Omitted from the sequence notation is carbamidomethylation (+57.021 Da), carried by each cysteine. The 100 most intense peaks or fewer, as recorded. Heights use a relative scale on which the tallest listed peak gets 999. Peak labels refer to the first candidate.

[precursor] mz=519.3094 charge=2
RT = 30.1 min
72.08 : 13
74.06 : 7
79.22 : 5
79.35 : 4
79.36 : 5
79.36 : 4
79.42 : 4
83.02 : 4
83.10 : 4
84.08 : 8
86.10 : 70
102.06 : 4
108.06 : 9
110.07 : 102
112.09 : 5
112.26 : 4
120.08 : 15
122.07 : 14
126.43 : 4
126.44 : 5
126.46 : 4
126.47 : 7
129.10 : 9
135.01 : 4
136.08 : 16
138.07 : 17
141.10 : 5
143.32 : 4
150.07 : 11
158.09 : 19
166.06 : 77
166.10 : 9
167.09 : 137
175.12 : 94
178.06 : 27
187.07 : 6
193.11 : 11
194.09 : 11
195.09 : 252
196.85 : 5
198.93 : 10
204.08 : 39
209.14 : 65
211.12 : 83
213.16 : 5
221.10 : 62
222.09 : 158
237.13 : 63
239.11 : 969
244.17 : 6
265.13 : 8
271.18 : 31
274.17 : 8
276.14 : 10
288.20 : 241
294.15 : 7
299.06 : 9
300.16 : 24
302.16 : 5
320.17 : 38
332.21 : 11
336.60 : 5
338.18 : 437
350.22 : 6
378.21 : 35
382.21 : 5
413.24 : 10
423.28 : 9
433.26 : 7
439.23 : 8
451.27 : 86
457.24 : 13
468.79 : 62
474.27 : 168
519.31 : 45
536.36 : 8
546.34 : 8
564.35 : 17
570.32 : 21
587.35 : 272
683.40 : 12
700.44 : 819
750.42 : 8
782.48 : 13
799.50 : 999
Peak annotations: 175.12 y1 +R, 288.20 y2 +L, 474.27 y4 +GE, 587.35 y5 +L, 700.44 y6 +L, 799.50 y7 +V, 468.79 y8^2 +H, 239.11 b2 +TH, 338.18 b3 +V, 451.27 b4 +L, 564.35 b5 +L, 750.42 b7 +GE, 158.09 y1-17, 271.18 y2-17, 457.24 y4-17, 570.32 y5-17, 683.40 y6-17, 782.48 y7-17, 221.10 b2-18, 320.17 b3-18, 433.26 b4-18, 546.34 b5-18, 74.06 a1, 211.12 a2, 519.31 prec^2, 187.07 int GE, 209.14 int HV-28, 213.16 int VL, 237.13 int HV, 300.16 int LGE, 413.24 int LLGE, 72.08 imm. V, 86.10 imm. L/I, 102.06 imm. E, 110.07 imm. H, 112.09 imm. R-17
Candidate sequences:
  THVLLGELR - high
PTMs: none | Molecular formula: C46H80N14O13 | Calculated mass: 1036.6029 Da | Precursor mass error: +1.3 ppm | Intensity explained: 82% | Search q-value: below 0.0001 | Protein match: Glycoside hydrolase family 2 protein (SMACR_00262, A0A8S9A1G0) | Location: 621-629 | Organism: Sordaria macrospora | Residues whose order the peaks leave open: G6-E7

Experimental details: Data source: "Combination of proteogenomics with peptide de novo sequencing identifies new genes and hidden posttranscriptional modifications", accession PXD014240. Biological source: Sordaria macrospora. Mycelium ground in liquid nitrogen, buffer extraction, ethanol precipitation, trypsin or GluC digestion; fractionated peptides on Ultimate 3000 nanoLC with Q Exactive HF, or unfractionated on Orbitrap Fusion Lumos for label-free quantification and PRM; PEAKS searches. Experimental condition: strain: R19027 (wild type); genotype: wild type; genome: PRJNA391581; material: mycelium; time: 7 days; medium: BMM liquid medium; method: trypsin digestion, pH 8. Proteins were cut into peptides with trypsin.